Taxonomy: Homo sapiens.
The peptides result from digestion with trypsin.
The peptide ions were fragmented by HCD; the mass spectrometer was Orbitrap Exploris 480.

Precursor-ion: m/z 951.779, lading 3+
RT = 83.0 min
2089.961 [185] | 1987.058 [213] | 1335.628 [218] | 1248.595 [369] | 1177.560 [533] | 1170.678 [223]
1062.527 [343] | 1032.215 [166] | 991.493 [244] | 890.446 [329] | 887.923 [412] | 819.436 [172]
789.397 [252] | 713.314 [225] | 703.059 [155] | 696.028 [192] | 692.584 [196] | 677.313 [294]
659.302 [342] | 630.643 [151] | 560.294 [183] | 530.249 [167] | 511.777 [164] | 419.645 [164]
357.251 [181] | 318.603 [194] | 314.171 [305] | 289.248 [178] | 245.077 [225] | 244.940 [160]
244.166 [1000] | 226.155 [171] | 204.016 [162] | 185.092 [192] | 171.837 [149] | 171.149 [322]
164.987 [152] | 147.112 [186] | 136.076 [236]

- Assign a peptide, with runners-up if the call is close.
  {"VVDESFVDTSPTGPSSADATTSSEELPK": "very strong"}

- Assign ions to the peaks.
  147.112 -> y1 | 171.149 -> a2 | 185.092 -> SP internal | 226.155 -> y2-H2O | 244.166 -> y2 | 245.077 -> DE internal | 314.171 -> b3 | 357.251 -> y3 | 530.249 -> b5 | 659.302 -> b6-H2O | 677.313 -> b6 | 789.397 -> y7 | 887.923 -> y18++ | 890.446 -> y8 | 991.493 -> y9 | 1062.527 -> y10 | 1177.560 -> y11 | 1248.595 -> y12 | 1335.628 -> y13